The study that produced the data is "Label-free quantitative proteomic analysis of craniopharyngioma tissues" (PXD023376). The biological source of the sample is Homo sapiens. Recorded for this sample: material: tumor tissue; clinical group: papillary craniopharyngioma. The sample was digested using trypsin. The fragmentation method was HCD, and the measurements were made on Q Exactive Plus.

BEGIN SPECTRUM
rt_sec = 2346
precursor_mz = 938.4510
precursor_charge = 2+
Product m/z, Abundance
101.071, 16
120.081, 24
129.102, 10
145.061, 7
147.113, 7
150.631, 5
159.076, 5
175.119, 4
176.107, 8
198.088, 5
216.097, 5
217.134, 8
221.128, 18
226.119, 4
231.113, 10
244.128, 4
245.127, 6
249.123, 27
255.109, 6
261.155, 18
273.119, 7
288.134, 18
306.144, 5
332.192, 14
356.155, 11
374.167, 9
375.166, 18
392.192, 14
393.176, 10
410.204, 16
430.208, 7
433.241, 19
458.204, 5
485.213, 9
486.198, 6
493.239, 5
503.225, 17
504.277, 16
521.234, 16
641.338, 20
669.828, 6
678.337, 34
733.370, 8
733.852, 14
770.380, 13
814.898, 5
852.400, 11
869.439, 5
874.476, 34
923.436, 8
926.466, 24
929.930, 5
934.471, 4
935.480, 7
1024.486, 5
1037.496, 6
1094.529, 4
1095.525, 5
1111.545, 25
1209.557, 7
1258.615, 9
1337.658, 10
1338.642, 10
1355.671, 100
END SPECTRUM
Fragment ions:
- y1, 147.113
- y2, 261.155
- y3, 332.192
- y4, 433.241
- y5, 504.277
- y6, 641.338
- y7, 770.380
- y8, 869.439
- y9, 926.466
- y11, 1111.545
- y12, 1258.615
- y13, 1355.671
- y13^2+, 678.337
- b2, 249.123
- b3, 306.144
- b4, 393.176
- b5, 521.234
- y1-H2O, 129.102
- y2-NH3, 244.128
- y10-NH3, 1037.496
- y11-NH3, 1094.529
- y13-H2O, 1337.658
- y13-NH3, 1338.642
- y13-NH3^2+, 669.828
- y14-NH3^2+, 733.852
- b2-H2O, 231.113
- b3-H2O, 288.134
- b4-H2O, 375.166
- b5-H2O, 503.225
- a2, 221.128
- a5, 493.239
- precursor-NH3^2+, 929.930
- GS internal, 145.061
- TG internal, 159.076
- SQ-H2O internal, 198.088
- SQ internal, 216.097
- PF-CO internal, 217.134
- QP internal, 226.119
- PF internal, 245.127
- GSQ-H2O internal, 255.109
- GSQ internal, 273.119
- TGSQ internal, 374.167
- QPFG internal, 430.208
- Q immonium, 101.071
- F immonium, 120.081
- y11-NH3 isotope, 1095.525
Top hit: FTGSQPFGQGVEHATANK
P(correct): 99%
Theoretical neutral mass: 1874.8911 Da; Precursor mass error: -2.0 ppm; Matched intensity: 79%; Bond coverage: 15 of 17; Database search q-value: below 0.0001; Precursor neutral mass: 1874.887 Da; Stretches of unproven order: F1-T2, G8-Q9